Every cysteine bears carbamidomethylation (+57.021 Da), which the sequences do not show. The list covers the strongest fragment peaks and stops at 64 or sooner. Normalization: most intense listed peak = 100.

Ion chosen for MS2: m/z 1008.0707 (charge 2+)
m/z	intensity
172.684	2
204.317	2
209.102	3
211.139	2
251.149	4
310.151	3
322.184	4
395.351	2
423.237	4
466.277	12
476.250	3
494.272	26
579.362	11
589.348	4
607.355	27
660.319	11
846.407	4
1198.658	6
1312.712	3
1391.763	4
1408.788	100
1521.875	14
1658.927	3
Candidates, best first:
#1 ALTAHLPLGQEVNLAQLAR	60%
#2 another sequence or form	40%
Peak labels: {"y13": 1408.788, "b6": 607.355, "b5": 494.272, "y14": 1521.875, "a5": 466.277, "a6": 579.362, "y11": 1198.658, "y13-17": 1391.763, "int(AHL)": 322.184, "int(LTAH)": 423.237, "b6-18": 589.348, "int(HL)": 251.149, "int(TAH)": 310.151, "int(AH)": 209.102, "y15": 1658.927}

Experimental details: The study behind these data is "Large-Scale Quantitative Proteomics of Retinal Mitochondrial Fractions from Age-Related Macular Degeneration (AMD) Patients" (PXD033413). Species: Homo sapiens. Experimental condition: material: retinal pigment epithelium, organelle-enriched fraction; clinical group: early AMD (Minnesota Grading System stage 2). Proteolytic enzyme: trypsin. Tandem mass spectra were obtained on Orbitrap Fusion Lumos.